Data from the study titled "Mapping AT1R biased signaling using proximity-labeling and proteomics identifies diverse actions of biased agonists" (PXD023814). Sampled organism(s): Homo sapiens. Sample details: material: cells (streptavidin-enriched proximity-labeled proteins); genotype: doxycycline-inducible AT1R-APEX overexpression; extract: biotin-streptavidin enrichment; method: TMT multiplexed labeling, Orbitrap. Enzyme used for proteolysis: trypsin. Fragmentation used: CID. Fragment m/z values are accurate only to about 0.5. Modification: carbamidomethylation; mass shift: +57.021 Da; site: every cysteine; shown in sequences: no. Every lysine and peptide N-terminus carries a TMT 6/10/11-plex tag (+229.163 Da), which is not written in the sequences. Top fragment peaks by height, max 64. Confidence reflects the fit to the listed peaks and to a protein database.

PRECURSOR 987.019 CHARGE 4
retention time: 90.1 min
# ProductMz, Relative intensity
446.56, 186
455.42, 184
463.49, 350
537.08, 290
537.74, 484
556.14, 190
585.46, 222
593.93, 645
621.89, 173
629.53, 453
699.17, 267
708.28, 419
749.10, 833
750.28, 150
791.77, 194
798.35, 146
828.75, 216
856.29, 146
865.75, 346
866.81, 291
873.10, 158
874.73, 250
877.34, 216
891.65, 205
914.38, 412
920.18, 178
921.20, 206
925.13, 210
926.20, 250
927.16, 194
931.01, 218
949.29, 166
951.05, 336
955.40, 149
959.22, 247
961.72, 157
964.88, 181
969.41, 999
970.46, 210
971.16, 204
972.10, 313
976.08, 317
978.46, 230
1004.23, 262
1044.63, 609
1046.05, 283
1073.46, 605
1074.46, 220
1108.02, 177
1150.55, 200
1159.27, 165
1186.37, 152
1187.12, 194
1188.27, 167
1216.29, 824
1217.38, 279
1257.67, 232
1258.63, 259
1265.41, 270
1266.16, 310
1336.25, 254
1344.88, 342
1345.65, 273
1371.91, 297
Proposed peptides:
  VLNNQQFLAGTVDTQFIDENPELFQLRPAQNR: firm
Chemical formula: C172[13C]4H275N48[15N]O54
Organism: Homo sapiens
Precursor neutral mass: 3944.047 Da
Order not shown by the fragments: V1-Q5, Q6-F7, L8-A9, G10-V12, D13-T14, Q15-E22, L23-R27, P28-R32
Ions assigned: y5 at 585.46; y10(2+) at 621.89; y18(2+) at 1108.02; y20(2+) at 1216.29; y23(2+) at 1344.88; b5 at 798.35; b7 at 1073.46; b9 at 1257.67; y11 or y24-17(2+) at 1371.91; b7+i at 1074.46